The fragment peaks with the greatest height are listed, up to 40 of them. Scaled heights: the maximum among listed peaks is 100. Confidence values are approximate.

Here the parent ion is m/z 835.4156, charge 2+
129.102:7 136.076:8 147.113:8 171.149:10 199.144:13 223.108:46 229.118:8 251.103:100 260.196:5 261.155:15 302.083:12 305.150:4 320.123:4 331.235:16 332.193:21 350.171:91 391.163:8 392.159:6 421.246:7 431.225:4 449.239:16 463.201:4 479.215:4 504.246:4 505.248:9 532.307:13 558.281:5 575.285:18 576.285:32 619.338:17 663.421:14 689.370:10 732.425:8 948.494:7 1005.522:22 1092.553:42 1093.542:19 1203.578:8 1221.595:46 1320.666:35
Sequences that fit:
* SYVVESGDTLSSIANK (99%)
Modified residues: none
Calculated mass: 1668.8206 Da
Precursor mass error: -2.4 ppm
Matched intensity: 76%
Cleavages seen: 12 of 15
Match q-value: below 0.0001
Measured neutral mass: 1668.817 Da
Order taken from the database: S1-Y2, D8-T9, S12-I13
Marked peaks: y1-H2O (129.102), immonium Y (136.076), y1 (147.113), internal-VV-CO (171.149), internal-VV (199.144), a2 (223.108), internal-VE (229.118), b2 (251.103), y2 (261.155), y3 (332.193), b3 (350.171), a4 (421.246), b4-H2O (431.225), b4 (449.239), y5 (532.307), y6 (619.338), y7 (732.425), y9 (948.494), y10 (1005.522), y11 (1092.553), y12-H2O (1203.578), y12 (1221.595), y13 (1320.666)

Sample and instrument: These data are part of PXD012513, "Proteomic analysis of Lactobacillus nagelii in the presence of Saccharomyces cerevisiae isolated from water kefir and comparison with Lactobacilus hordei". Proteolysis: trypsin. MS/MS on Q Exactive HF, fragmentation by HCD.